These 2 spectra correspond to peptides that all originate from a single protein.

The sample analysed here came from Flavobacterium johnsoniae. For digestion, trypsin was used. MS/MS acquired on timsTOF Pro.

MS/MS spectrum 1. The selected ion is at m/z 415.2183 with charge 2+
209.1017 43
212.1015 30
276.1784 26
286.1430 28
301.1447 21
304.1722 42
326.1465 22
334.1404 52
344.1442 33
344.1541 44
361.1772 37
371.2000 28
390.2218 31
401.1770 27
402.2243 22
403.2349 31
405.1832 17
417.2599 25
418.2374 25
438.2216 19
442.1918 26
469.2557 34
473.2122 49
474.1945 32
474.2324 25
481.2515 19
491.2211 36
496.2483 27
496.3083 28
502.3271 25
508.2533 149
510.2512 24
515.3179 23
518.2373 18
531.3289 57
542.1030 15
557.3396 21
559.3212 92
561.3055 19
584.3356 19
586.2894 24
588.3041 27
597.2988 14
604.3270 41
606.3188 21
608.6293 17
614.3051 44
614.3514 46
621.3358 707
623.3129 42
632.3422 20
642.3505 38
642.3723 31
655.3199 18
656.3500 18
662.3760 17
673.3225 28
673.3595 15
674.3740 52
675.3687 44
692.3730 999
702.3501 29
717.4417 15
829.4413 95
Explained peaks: 508.2533 (y4), 621.3358 (y5 +L), 692.3730 (y6 +A), 209.1017 (b2 +HA), 469.2557 (b4 +LF), 655.3199 (b6 +GE), 344.1541 (y3-NH3), 491.2211 (y4-NH3), 334.1404 (FGE internal)
Match: HALFGER - firm

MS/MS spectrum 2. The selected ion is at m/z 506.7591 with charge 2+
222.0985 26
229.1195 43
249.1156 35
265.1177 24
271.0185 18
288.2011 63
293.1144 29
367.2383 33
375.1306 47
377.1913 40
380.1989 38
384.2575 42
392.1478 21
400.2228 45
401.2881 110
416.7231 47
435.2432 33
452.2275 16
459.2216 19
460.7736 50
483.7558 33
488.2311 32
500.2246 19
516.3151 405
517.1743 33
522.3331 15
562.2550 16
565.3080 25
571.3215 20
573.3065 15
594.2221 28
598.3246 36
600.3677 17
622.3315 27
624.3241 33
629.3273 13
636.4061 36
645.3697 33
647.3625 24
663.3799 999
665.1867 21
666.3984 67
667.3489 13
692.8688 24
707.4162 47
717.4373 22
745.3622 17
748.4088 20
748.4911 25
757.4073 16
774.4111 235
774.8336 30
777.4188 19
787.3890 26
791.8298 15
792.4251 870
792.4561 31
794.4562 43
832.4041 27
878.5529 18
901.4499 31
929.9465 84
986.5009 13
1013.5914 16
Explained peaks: 288.2011 (y2 +IR), 401.2881 (y3 +L), 516.3151 (y4 +D), 663.3799 (y5 +F), 792.4251 (y6 +E), 384.2575 (y3-NH3), 645.3697 (y5-H2O), 774.4111 (y6-H2O), 594.2221 (b5-H2O), 229.1195 (DL internal), 265.1177 (YE-CO internal), 293.1144 (YE internal), 392.1478 (EFD internal)
Match: GYEFDLIR - firm

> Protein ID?
Protein translocase subunit SecA (secA, A0A1M5JL05).

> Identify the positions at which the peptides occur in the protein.
HALFGER (816-822), GYEFDLIR (850-857).

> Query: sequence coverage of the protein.
Coverage 1% (15/1114 residues).